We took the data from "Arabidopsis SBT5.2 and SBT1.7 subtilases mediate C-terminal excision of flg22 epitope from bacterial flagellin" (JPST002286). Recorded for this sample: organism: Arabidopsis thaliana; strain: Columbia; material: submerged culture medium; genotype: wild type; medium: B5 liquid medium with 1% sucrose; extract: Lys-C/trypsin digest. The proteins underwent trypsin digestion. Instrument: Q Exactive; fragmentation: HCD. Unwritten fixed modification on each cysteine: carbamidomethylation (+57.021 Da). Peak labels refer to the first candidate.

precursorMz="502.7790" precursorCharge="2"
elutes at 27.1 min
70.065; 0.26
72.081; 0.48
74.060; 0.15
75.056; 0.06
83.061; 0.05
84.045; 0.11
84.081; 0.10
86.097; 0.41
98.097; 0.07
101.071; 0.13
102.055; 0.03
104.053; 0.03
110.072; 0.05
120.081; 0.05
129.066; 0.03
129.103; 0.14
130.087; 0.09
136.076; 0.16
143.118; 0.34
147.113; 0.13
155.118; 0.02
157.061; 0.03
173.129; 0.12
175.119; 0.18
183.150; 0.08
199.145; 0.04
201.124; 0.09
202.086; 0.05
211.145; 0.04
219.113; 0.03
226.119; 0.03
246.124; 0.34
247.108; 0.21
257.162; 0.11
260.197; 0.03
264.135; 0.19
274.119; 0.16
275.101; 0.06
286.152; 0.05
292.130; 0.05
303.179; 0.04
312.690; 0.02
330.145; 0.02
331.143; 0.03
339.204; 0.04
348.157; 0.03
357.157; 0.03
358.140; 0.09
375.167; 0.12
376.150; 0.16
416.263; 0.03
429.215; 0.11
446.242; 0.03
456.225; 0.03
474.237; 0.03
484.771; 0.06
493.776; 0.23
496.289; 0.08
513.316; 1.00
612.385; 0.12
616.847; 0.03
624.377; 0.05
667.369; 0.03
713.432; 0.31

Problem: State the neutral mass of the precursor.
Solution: Neutral mass: 1003.543 Da; formula: (m/z − 1.00728) × 2.

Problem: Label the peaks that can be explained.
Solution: y4 = 513.32, imm. V = 72.08, imm. L/I = 86.10, y6 = 713.43, imm. P = 70.07, precursor-18^2 = 493.78, a2 = 264.14, y1 = 175.12, imm. Y = 136.08, b3-17 = 376.15, b2-18 = 274.12, imm. T = 74.06, a1 = 101.07, int TV-28 = 173.13, y5 = 612.39, b3-18 = 375.17, y4^2 = 257.16, imm. Q-17 = 84.05, int TV = 201.12, y4-17 = 496.29, int PL-28 = 183.15, b2-17 = 275.10, b2 = 292.13, y2-17 = 286.15, y2 = 303.18, int PL = 211.15, int PLQ = 339.20, y3 = 416.26, b4-18 = 474.24

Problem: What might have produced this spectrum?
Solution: QYTVPLQR
Assignment confidence: secure, 99%

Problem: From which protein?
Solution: NADP-dependent malic enzyme 2 (NADP-ME2, Q9LYG3, Arabidopsis thaliana), residues 98 to 105; the same sequence is also encoded elsewhere (other genes: 4).

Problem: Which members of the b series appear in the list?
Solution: b2.

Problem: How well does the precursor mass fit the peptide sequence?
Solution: m/z calculated: 502.7798. Resulting error: -1.6 ppm.

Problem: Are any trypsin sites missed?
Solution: No site was missed.